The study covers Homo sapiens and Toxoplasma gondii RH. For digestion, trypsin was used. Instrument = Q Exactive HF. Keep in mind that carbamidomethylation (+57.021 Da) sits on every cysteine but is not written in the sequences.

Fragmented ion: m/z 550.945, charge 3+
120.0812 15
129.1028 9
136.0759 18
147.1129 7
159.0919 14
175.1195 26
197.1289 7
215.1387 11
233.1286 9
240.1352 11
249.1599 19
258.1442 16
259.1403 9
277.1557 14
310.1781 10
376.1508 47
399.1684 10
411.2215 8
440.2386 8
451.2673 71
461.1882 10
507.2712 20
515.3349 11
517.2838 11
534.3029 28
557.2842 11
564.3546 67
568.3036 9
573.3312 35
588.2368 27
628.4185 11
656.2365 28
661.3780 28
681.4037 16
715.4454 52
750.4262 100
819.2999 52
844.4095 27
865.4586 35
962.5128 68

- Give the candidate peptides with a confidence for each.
  ELAPYDPDWLYIR
Estimated probability: 0.99

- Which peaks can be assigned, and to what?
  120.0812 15 unassigned
129.1028 9 unassigned
136.0759 18 imm. Y
147.1129 7 unassigned
159.0919 14 imm. W
175.1195 26 y1
197.1289 7 unassigned
215.1387 11 a2
233.1286 9 unassigned
240.1352 11 unassigned
249.1599 19 LY-CO internal
258.1442 16 unassigned
259.1403 9 unassigned
277.1557 14 LY internal
310.1781 10 unassigned
376.1508 47 PYD internal
399.1684 10 PDW internal
411.2215 8 b4
440.2386 8 unassigned
451.2673 71 y3
461.1882 10 unassigned
507.2712 20 unassigned
515.3349 11 unassigned
517.2838 11 unassigned
534.3029 28 unassigned
557.2842 11 unassigned
564.3546 67 y4
568.3036 9 unassigned
573.3312 35 unassigned
588.2368 27 unassigned
628.4185 11 unassigned
656.2365 28 unassigned
661.3780 28 unassigned
681.4037 16 unassigned
715.4454 52 unassigned
750.4262 100 y5
819.2999 52 unassigned
844.4095 27 unassigned
865.4586 35 y6
962.5128 68 y7

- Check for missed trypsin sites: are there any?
  There are none.

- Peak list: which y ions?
  y1, y3, y4, y5, y6 and y7.

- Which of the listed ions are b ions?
  b4.

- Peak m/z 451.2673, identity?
  The peak at m/z 451.2673 is assigned to y3, which represents the last 3 residues (YIR), charge 1+.